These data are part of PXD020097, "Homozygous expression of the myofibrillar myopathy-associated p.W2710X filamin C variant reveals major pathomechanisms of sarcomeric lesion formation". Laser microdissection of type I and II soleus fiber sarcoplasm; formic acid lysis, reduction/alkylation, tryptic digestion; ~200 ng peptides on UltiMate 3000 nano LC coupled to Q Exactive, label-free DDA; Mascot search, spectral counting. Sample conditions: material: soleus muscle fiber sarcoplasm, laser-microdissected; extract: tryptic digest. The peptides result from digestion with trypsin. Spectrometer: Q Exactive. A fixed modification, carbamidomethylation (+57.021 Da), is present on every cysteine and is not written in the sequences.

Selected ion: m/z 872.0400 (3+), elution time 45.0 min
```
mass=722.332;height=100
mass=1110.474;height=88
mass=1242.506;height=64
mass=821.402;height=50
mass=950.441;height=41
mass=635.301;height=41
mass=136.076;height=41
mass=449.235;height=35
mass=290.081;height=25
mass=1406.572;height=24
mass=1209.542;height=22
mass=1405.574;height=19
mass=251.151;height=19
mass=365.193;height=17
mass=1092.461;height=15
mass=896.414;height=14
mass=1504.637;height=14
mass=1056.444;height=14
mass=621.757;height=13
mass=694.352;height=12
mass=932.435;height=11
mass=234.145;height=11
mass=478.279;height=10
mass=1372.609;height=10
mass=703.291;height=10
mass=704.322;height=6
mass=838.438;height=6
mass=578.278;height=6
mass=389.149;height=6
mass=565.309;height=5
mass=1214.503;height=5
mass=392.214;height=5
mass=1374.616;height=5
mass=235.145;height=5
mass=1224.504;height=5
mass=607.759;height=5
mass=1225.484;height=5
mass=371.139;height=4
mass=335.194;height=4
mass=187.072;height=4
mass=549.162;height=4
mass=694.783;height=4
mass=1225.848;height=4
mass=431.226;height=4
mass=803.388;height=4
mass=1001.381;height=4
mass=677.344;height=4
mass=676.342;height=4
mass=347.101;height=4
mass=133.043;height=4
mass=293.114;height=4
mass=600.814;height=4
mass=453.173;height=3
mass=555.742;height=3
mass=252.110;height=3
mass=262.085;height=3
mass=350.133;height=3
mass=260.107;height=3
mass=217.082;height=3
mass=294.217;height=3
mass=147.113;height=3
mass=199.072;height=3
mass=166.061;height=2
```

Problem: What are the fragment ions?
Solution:
mz,ion
147.113,y1 +K
234.145,y2 +S
335.194,y3 +T
392.214,y4 +G
449.235,y5 +G
578.278,y6 +E
635.301,y7 +G
722.332,y8 +S
821.402,y9 +V
950.441,y10 +E
1110.474,y11 +C
555.742,y11^2
1209.542,y12 +V
1372.609,y13 +Y
251.151,b2 +IH
365.193,b3 +N
478.279,b4 +L
565.309,b5 +S
694.352,b6 +E
896.414,b8 +SD
1056.444,b9 +C
1242.506,b11 +GE
621.757,b11^2
1405.574,b12 +Y
703.291,b12^2
1504.637,b13 +V
431.226,y5-18
704.322,y8-18
803.388,y9-18
932.435,y10-18
1092.461,y11-18
676.342,b6-18
1224.504,b11-18
1225.484,b11-17
694.783,b12-17^2
187.072,internal GE
199.072,internal SE-18
217.082,internal SE
252.110,internal HN
260.107,internal VC
262.085,internal CE-28
290.081,internal CE
293.114,internal EY
347.101,internal CGE
350.133,internal GEY
371.139,internal VCE-18
389.149,internal VCE
133.043,imm(C(cam))
136.076,imm(Y)
1406.572,b12 13C

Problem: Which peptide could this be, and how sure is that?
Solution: IHNLSESDCGEYVCEVSGEGGTSK
Estimated probability: 99%

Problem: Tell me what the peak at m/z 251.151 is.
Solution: The signal at m/z 251.151 is annotated b2: the first 2 residues (IH), charge 1+.

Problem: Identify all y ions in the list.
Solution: y1, y2, y3, y4, y5, y6, y7, y8, y9, y10, y11, y12 and y13.

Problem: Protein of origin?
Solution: Titin (Ttn, A2ASS6), residues 34567 to 34590.

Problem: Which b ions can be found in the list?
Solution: b2, b3, b4, b5, b6, b8, b9, b11, b12 and b13.